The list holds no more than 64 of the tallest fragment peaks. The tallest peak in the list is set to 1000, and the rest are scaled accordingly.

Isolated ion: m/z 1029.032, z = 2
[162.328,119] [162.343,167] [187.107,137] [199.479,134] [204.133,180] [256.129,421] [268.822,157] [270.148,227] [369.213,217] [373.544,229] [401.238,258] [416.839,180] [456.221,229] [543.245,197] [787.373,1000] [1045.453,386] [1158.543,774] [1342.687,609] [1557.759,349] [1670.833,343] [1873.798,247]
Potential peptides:
- VSSLLSQAILEEPFSHN[Deamidated]GK [confident, 98%]
Chemical formula: C91H145N23O31 | Monoisotopic mass: 2056.0477 Da | Bonds covered: 10 of 18 | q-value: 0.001 | From protein: Bifunctional DNA-directed RNA polymerase subunit beta-beta' (rpoBC, O25806) | Organism: Helicobacter pylori | Measured neutral mass: 2056.049 Da | Order taken from the database: V1-S2, S3-L4, S6-Q7, A8-I9, P13-F14, H16-N17, G18-K19
Assigned peaks:
[162.328,119][?] [162.343,167][?] [187.107,137][b2] [199.479,134][?] [204.133,180][y2] [256.129,421][b3-H2O] [268.822,157][?] [270.148,227][?] [369.213,217][b4-H2O] [373.544,229][?] [401.238,258][int. SSLL] [416.839,180][?] [456.221,229][y4] [543.245,197][y5] [787.373,1000][y7] [1045.453,386][y9] [1158.543,774][y10] [1342.687,609][y12] [1557.759,349][y14] [1670.833,343][y15] [1873.798,247][?]

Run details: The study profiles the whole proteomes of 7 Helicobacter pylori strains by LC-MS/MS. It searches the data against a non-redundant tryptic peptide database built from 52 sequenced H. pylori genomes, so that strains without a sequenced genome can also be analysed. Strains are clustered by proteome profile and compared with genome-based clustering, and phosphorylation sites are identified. Conditions of this sample: organism: Helicobacter pylori. Peptides were generated by digestion with trypsin.